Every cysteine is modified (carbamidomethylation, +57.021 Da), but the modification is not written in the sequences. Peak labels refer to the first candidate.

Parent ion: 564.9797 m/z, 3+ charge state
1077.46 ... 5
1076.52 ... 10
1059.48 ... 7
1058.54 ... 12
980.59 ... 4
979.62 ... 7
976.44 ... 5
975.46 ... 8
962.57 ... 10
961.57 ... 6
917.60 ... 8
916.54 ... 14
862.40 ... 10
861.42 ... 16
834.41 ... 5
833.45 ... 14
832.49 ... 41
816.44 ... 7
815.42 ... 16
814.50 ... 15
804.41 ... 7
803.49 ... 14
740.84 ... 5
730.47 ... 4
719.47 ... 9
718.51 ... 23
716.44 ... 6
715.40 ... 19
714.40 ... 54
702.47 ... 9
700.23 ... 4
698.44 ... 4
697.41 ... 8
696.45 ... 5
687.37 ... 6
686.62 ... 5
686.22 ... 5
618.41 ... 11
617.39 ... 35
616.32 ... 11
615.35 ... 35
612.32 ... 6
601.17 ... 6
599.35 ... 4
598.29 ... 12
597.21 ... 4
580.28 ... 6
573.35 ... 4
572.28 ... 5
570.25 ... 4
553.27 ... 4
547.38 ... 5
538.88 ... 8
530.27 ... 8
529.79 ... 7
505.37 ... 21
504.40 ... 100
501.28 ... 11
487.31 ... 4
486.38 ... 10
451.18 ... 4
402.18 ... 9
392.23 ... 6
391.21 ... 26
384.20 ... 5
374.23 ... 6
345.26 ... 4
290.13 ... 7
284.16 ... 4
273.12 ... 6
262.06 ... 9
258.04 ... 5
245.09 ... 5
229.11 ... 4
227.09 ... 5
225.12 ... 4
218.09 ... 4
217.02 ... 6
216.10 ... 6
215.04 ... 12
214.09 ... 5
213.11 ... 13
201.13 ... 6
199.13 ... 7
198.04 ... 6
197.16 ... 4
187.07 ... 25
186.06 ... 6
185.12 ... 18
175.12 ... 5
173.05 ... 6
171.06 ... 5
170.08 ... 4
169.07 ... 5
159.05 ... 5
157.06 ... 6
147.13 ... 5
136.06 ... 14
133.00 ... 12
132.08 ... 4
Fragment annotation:
290.13	y2 +TR[Methyl]
391.21	y3 +T
504.40	y4 +L
617.39	y5 +I
718.51	y6 +T
832.49	y7 +N
979.62	y8 +F
402.18	b4
501.28	b5 +V
615.35	b6 +N
714.40	b7 +V
861.42	b8 +F
975.46	b9 +N
1076.52	b10 +T
538.88	b10^2
702.47	b13^2 +ILT
273.12	y2-NH3
486.38	y4-H2O
814.50	y7-H2O
815.42	y7-NH3
962.57	y8-NH3
169.07	b2-NH3
384.20	b4-H2O
598.29	b6-NH3
1058.54	b10-H2O
392.23	y3 M+1
505.37	y4 M+1
616.32	b6 M+1
618.41	y5 M+1
715.40	b7 M+1
719.47	y6 M+1
816.44	y7-NH3 M+1
833.45	y7 M+1
862.40	b8 M+1
976.44	b9 M+1
980.59	y8 M+1
1077.46	b10 M+1
Peptide call: KGTDVNVFNTILTTR[Methyl], probability 0.80
Neutral mass: 1691.917 Da

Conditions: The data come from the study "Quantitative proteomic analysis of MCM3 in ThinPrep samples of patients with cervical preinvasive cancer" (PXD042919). Organism: Homo sapiens. The sample: material: cervical cytology cells (ThinPrep liquid-based sample); method: Orbitrap Fusion, DDA. Proteins were cut into peptides with trypsin. Fragment m/z values are accurate only to about 0.5.